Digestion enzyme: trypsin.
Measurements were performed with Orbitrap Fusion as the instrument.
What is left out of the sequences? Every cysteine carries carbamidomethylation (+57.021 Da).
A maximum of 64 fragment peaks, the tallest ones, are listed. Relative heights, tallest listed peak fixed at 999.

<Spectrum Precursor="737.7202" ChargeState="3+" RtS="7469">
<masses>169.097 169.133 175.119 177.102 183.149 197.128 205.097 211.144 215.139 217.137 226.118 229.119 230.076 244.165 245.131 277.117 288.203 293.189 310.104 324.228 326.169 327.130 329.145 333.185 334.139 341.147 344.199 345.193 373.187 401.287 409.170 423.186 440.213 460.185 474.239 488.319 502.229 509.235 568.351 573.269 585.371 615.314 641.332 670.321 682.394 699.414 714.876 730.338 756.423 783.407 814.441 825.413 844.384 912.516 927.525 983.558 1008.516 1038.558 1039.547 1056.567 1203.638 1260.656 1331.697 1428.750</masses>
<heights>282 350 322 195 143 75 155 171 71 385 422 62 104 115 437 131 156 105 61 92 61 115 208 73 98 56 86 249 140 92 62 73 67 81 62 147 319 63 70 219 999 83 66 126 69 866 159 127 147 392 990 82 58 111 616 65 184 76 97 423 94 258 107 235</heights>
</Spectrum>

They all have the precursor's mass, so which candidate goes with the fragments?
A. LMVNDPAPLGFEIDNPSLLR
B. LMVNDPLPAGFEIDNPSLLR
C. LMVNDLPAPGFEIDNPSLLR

Pick B, LMVNDPLPAGFEIDNPSLLR. Count the b and y ions that match: 17 for A, 21 for B and 19 for C.

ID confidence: very high
Identified fragments: {"y5": 585.371, "y7": 814.441, "y6": 699.414, "y8": 927.525, "b2": 245.131, "y9": 1056.567, "internal PAG": 226.118, "b7": 783.407, "a2": 217.137, "y1": 175.119, "internal PAGFE": 502.229, "internal PA": 169.097, "y11": 1260.656, "y13": 1428.750, "b5": 573.269, "internal VND": 329.145, "internal GF-CO": 177.102, "b10": 1008.516, "internal PL": 211.144, "y13++": 714.876, "y2": 288.203, "internal GF": 205.097, "y4": 488.319, "internal PL-CO": 183.149, "internal PAGF": 373.187, "internal FE": 277.117, "b6": 670.321, "internal NDP": 327.130, "y12": 1331.697, "y5++": 293.189, "internal ND": 230.076, "internal GFE": 334.139, "y9-NH3": 1039.547, "y10": 1203.638, "y3": 401.287, "b3": 344.199, "internal PAGFEI": 615.314, "internal MVND": 460.185, "y9-H2O": 1038.558, "y5-NH3": 568.351, "y6-NH3": 682.394, "internal NDPL": 440.213, "internal ID": 229.119, "internal DPL": 326.169}